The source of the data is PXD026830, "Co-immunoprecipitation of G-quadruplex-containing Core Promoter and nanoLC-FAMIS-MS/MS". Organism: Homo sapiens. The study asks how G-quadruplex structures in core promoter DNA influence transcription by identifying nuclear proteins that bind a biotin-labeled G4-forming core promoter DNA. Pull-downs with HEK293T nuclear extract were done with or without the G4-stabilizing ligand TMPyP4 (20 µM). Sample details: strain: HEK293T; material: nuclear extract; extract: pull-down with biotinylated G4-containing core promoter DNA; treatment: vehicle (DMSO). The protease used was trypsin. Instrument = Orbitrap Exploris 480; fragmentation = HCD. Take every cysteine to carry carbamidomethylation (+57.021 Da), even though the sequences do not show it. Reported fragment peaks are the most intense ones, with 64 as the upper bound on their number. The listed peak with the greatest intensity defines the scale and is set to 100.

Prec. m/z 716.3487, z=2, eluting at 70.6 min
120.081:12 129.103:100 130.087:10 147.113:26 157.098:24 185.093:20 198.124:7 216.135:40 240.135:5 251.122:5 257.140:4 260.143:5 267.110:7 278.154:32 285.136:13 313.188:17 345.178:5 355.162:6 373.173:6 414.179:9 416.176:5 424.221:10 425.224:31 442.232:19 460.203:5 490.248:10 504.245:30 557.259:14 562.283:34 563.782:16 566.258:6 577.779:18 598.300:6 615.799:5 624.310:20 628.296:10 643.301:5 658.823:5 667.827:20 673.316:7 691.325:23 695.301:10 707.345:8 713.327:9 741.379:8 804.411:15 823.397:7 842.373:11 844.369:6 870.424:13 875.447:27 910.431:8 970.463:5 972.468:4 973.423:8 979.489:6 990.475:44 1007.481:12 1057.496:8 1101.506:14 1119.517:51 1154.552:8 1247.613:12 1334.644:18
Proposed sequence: PSKEDAIEHFMK - 0.99
Molecular formula: C63H98N16O20S
Calculated mass: 1430.6864 Da
Precursor mass error: -2.5 ppm
Backbone bonds with an ion: 11 of 11
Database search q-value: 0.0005
Peptide ends: one end was not made by the enzyme
Stretches of unproven order: none
Explained peaks: {"129.103": "y_1-H2O", "1119.517": "y_9", "990.475": "y_8", "216.135": "internal-SK", "562.283": "y_4", "278.154": "y_2", "425.224": "y_3", "504.245": "b_9(2+)", "875.447": "y_7", "147.113": "y_1", "157.098": "a_2", "691.325": "y_5", "624.310": "y_10(2+)", "667.827": "y_11(2+)", "185.093": "b_2", "442.232": "b_4", "1334.644": "y_11", "577.779": "b_10(2+)", "313.188": "b_3", "804.411": "y_6", "557.259": "b_5", "1101.506": "y_9-H2O", "285.136": "internal-HF", "870.424": "b_8", "1007.481": "b_9", "120.081": "imm F", "1247.613": "y_10", "130.087": "y_1-NH3", "424.221": "b_4-H2O", "628.296": "b_6", "414.179": "internal-EHF", "741.379": "b_7", "1154.552": "b_10", "707.345": "prec-H2O(2+)", "198.124": "internal-SK-H2O", "673.316": "y_5-H2O", "267.110": "internal-EH", "373.173": "internal-KED", "355.162": "internal-KED-H2O", "979.489": "a_9", "345.178": "internal-SKE", "460.203": "internal-SKED", "643.301": "b_11(2+)", "658.823": "y_11-H2O(2+)", "260.143": "y_2-H2O", "615.799": "y_10-NH3(2+)", "416.176": "internal-HFM", "257.140": "internal-HF-CO", "972.468": "y_8-H2O"}